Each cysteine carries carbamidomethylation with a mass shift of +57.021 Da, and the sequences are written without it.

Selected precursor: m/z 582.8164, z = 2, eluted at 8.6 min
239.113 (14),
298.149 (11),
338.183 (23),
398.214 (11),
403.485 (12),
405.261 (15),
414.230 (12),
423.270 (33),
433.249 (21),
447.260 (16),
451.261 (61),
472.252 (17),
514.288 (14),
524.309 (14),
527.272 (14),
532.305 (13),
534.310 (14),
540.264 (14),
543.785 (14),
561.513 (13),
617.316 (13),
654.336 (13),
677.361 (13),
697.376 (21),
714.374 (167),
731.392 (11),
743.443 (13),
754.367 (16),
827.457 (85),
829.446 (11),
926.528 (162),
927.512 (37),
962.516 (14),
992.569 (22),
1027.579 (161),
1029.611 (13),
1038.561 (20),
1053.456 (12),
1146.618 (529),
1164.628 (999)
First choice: HTVLPEALER 0.99
Modified residues: none; Monoisotopic mass: 1163.6299 Da; Bonds covered: 6 of 9; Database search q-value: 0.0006; Measured neutral mass: 1163.618 Da; Order not fixed by the main ion series: A7-R10
Matched peaks: 239.113 is b2+, 338.183 is b3+, 414.230 is y7++, 423.270 is a4+, 433.249 is b4-H2O+, 451.261 is b4+, 514.288 is y9++, 540.264 is internal-PEALE, 617.316 is y5+, 677.361 is b6+, 714.374 is y6+, 827.457 is y7+, 926.528 is y8+, 1027.579 is y9+, 1164.628 is p+

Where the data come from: Species of origin: Homo sapiens. Protein cleavage by trypsin. The peptide ions were fragmented by CID; the mass spectrometer was timsTOF Pro.